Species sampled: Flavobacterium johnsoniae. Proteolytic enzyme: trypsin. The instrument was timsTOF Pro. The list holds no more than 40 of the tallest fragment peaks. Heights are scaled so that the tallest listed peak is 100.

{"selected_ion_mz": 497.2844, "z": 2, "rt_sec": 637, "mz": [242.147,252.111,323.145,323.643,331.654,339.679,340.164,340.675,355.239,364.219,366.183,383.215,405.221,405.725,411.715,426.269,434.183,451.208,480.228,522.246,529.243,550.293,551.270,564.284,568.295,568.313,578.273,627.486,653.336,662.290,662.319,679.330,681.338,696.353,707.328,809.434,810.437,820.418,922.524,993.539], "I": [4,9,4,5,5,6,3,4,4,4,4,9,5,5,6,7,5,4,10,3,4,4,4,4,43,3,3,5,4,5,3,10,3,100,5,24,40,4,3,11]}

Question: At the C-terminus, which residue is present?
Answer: It is arginine (R).

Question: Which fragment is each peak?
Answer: 383.215 is y3 +HAR, 568.295 is y5 +AN, 696.353 is y6 +Q, 809.434 is y7 +I, 405.221 is y7^2, 922.524 is y8 +L, 426.269 is b4, 366.183 is y3-17, 480.228 is y4-17, 551.270 is y5-17, 679.330 is y6-17, 340.164 is y6-17^2, 252.111 is int. NH, 323.145 is int. ANH, 451.208 is int. QANH

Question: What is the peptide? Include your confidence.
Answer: ALIQANHAR
Chance of being right: 0.99
Could also be: nothing close